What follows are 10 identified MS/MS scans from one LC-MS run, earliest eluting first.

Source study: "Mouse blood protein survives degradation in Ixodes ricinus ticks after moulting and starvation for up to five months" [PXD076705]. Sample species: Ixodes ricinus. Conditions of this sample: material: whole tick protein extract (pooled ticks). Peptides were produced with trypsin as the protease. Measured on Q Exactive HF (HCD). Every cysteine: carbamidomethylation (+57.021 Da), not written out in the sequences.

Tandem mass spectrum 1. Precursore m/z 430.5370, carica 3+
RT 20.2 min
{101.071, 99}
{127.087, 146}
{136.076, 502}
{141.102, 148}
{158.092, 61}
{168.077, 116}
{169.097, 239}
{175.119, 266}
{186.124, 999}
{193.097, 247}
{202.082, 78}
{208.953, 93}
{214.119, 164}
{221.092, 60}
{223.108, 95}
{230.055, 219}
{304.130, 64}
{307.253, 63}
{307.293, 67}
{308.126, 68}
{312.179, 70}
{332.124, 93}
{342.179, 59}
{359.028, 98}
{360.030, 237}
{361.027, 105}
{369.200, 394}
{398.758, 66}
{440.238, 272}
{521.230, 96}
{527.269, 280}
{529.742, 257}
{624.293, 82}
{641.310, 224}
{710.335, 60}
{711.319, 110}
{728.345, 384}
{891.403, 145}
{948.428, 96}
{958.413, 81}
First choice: NVQGYSNSAGHR
Match confidence: almost certain
Formula: C52H80N20O19
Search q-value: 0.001
Precursor neutral mass: 1288.589 Da
Residues whose order the peaks leave open: N1-V2
Peak assignments: a2 (186.124), imm(Y) (136.076), y3 (369.200), y7 (728.345), y5 (527.269), y4 (440.238), y1 (175.119), y10-H2O^2+ (529.742), int(GY-CO) (193.097), y6 (641.310), b2 (214.119), y8 (891.403), y7-NH3 (711.319), imm(Q) (101.071), y9 (948.428), y6-NH3 (624.293), int(SN) (202.082), y2 (312.179), int(GYS) (308.126), y1-NH3 (158.092), int(GY) (221.092), y7-H2O (710.335), b3 (342.179)

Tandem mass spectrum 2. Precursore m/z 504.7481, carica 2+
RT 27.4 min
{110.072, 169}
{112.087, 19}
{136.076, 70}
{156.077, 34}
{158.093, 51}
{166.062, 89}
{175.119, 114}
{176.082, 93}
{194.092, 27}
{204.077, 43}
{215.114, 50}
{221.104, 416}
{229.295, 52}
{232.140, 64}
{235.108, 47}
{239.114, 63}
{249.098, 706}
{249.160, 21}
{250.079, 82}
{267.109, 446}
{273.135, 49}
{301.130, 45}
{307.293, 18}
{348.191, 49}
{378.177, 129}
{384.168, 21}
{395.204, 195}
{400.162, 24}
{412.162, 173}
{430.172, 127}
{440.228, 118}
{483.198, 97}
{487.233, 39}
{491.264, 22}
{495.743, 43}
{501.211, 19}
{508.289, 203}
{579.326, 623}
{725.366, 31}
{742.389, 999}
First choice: EHYAIYGR
Match confidence: almost certain
Formula: C46H65N13O13
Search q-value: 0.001
Precursor neutral mass: 1007.482 Da
Residues whose order the peaks leave open: none
Peak assignments: y6 (742.389), b2-H2O (249.098), y5 (579.326), b2 (267.109), y4 (508.289), y3 (395.204), b3-H2O (412.162), imm(H) (110.072), y3-NH3 (378.177), b3 (430.172), y7^2+ (440.228), y1 (175.119), b4-H2O (483.198), imm(Y) (136.076), y2 (232.140), a2 (239.114), y1-NH3 (158.093), y2-NH3 (215.114), int(HY-CO) (273.135), int(YAI) (348.191), int(YA) (235.108), int(HY) (301.130), precursor-H2O^2+ (495.743), y6-NH3 (725.366), y4-NH3 (491.264), b4 (501.211), imm(R-NH3) (112.087)

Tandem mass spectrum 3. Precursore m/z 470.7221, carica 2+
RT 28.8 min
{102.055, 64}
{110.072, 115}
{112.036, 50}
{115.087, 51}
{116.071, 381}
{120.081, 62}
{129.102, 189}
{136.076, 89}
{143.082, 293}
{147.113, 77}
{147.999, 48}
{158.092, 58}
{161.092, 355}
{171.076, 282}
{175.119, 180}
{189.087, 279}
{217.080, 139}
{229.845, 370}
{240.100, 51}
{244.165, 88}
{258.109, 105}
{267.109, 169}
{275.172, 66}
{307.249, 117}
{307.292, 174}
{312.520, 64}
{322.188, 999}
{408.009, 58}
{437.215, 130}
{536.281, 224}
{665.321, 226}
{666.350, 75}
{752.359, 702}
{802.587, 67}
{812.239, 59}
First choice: STSEVDFR
Match confidence: almost certain
Formula: C39H61N11O16
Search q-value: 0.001
Precursor neutral mass: 939.430 Da
Residues whose order the peaks leave open: S1-T2
Peak assignments: y2 (322.188), y6 (752.359), a2 (161.092), b2-H2O (171.076), b2 (189.087), y5 (665.321), y4 (536.281), y1 (175.119), y3 (437.215), b3-H2O (258.109), imm(E) (102.055), imm(F) (120.081), y1-NH3 (158.092)

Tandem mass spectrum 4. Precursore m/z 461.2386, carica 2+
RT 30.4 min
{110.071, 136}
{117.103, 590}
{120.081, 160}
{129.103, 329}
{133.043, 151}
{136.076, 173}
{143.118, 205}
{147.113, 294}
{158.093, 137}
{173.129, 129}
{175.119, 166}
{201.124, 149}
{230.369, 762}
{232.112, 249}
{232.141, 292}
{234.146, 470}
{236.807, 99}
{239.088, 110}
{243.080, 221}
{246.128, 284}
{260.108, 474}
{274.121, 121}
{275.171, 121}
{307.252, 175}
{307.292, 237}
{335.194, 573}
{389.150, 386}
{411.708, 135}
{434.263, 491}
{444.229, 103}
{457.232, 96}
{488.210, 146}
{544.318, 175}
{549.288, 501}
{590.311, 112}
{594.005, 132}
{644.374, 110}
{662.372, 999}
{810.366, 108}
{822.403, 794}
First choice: VCLDVTSK
Match confidence: almost certain
Formula: C38H68N10O14S
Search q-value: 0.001
Precursor neutral mass: 920.463 Da
Residues whose order the peaks leave open: none
Peak assignments: y6 (662.372), y7 (822.403), y3 (335.194), y5 (549.288), y4 (434.263), b2 (260.108), y2 (234.146), int(CLD) (389.150), y1-H2O (129.103), y1 (147.113), int(CL-CO) (246.128), a2 (232.112), imm(C(cam)) (133.043), int(VT) (201.124), y7^2+ (411.708), int(VT-CO) (173.129), int(CL) (274.121)

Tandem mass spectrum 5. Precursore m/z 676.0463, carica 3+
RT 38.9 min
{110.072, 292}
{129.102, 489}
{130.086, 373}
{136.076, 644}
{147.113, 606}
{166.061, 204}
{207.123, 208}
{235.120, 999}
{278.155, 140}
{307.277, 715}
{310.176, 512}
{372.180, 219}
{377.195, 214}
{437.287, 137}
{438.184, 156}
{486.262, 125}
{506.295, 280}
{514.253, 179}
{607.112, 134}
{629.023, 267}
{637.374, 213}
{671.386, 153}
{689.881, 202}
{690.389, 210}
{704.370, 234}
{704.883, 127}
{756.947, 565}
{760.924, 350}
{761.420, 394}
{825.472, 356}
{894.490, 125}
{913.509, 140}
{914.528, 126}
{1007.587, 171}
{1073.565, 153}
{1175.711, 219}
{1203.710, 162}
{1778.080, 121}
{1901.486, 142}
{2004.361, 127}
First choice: AAPHHPELVRDIALPVYK
Match confidence: highly likely
Formula: C94H148N26O24
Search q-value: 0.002
Precursor neutral mass: 2025.117 Da
Residues whose order the peaks leave open: A1-H4, P6-A13, P15-V16
Peak assignments: int(PH) (235.120), imm(Y) (136.076), y1 (147.113), y13^2+ (756.947), y2 (310.176), y1-H2O (129.102), b14^2+ isotope (761.420), y1-NH3 (130.086), y14^2+ (825.472), b14^2+ (760.924), imm(H) (110.072), y4 (506.295), b13^2+ (704.370), int(PHH) (372.180), b4 (377.195), int(PH-CO) (207.123), b5 (514.253), a5 (486.262)

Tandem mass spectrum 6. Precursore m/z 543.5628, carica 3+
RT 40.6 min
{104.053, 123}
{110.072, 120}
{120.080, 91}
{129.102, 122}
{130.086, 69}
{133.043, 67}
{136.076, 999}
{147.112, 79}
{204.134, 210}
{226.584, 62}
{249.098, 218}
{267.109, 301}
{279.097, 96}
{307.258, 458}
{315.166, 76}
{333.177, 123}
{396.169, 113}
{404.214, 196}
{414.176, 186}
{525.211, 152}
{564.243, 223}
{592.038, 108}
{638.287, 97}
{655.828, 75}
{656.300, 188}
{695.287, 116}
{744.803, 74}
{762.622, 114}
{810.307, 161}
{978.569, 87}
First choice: EHFEIYDMCAEGK
Match confidence: almost certain
Formula: C70H101N17O24S2
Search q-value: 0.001
Precursor neutral mass: 1627.667 Da
Residues whose order the peaks leave open: E1-H2, E4-I5
Peak assignments: imm(Y) (136.076), b2 (267.109), y5 (564.243), b2-H2O (249.098), y2 (204.134), y4 (404.214), b5 (656.300), b3 (414.176), y7 (810.307), b4-H2O (525.211), y3 (333.177), imm(M) (104.053), y1-H2O (129.102), imm(H) (110.072), y6 (695.287), b3-H2O (396.169), b5-H2O (638.287), int(YD) (279.097), imm(F) (120.080), y1 (147.112), y3-H2O (315.166), y1-NH3 (130.086), imm(C(cam)) (133.043)

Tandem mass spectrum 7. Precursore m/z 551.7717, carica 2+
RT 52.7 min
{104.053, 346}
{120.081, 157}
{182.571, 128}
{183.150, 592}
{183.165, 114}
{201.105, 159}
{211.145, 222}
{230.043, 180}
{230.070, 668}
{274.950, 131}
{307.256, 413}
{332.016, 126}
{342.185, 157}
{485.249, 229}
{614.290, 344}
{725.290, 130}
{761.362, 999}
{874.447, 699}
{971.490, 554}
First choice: MPLFEFYR
Match confidence: almost certain
Formula: C54H75N11O12S
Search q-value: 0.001
Precursor neutral mass: 1101.529 Da
Residues whose order the peaks leave open: F6-R8
Peak assignments: y5 (761.362), y6 (874.447), int(PL-CO) (183.150), y7 (971.490), imm(M) (104.053), y4 (614.290), y3 (485.249), int(PL) (211.145), a2 (201.105), imm(F) (120.081), b3 (342.185)

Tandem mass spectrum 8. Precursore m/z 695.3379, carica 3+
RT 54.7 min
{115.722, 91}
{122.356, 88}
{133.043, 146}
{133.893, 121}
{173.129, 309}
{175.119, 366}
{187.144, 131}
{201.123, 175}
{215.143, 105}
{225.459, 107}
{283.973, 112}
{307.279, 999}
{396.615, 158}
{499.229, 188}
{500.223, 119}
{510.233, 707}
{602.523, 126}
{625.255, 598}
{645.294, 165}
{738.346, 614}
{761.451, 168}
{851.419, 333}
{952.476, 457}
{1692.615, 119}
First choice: SLCGVGAVDSSVTLLDGYDR
Match confidence: highly likely
Formula: C87H142N24O33S
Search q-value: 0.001
Precursor neutral mass: 2082.992 Da
Residues whose order the peaks leave open: S1-L2, C3-A7, V8-V12, G17-D19
Peak assignments: y4 (510.233), y6 (738.346), y5 (625.255), y8 (952.476), y1 (175.119), y7 (851.419), a2 (173.129), b5-H2O (499.229), b2 (201.123), b7 (645.294), imm(C(cam)) (133.043)

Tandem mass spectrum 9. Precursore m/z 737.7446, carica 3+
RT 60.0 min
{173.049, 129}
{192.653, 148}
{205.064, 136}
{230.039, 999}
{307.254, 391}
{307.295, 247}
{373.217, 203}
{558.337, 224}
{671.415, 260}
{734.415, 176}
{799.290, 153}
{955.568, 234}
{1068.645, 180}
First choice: IEM(ox)GLLAADNVINAVLGKPTR
Match confidence: highly likely
Formula: C96H167N27O30S
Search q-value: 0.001
Precursor neutral mass: 2210.212 Da
Residues whose order the peaks leave open: I1-A7, A8-V11, N13-V15, G17-K18, P19-R21
Peak assignments: y6 (671.415), y9 (955.568), y5 (558.337), y3 (373.217), y10 (1068.645), y14^2+ (734.415)

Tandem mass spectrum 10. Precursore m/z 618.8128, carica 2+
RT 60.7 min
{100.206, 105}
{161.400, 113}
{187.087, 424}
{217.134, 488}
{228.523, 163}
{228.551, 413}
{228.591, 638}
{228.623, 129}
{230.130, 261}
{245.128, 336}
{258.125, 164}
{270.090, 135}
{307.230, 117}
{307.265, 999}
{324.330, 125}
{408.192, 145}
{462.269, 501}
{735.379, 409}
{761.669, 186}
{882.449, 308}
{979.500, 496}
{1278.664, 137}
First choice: AWPFWSPFAK
Match confidence: highly likely
Formula: C65H81N13O12
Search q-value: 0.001
Precursor neutral mass: 1235.611 Da
Residues whose order the peaks leave open: A1-W2, W5-S6, P7-K10
Peak assignments: y4 (462.269), y8 (979.500), y6 (735.379), y7 (882.449), a2 (230.130), b2 (258.125)